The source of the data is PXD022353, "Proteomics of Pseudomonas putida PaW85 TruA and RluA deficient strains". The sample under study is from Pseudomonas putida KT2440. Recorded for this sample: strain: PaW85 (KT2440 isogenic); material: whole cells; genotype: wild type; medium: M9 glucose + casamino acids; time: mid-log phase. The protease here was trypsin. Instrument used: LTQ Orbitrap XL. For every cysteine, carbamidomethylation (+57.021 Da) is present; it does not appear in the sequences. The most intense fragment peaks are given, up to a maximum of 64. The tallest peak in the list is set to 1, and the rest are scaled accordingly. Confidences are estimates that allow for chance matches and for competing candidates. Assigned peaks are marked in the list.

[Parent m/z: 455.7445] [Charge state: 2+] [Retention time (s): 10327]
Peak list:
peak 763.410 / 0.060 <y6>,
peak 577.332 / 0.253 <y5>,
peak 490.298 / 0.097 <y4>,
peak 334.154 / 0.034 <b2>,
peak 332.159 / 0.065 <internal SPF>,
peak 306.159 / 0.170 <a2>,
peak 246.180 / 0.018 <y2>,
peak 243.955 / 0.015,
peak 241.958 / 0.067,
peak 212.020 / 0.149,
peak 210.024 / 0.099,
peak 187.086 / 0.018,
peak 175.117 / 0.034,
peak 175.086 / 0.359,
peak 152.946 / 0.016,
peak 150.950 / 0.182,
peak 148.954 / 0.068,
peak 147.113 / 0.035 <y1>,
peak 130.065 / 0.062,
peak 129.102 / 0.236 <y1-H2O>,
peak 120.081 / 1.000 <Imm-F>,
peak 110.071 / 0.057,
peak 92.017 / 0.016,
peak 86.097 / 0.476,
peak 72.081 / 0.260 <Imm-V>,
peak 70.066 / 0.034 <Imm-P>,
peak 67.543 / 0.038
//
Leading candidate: FWSPFVK, probability 99%
Calculated monoisotopic mass: 909.4749 Da; Error: -0.5 ppm; Matched intensity: 58%; Bonds covered: 5 of 6; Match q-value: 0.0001; From protein: Histidinol-phosphate aminotransferase (hisC, Q88P86); Protein's organism: Pseudomonas putida; Order taken from the database: P4-F5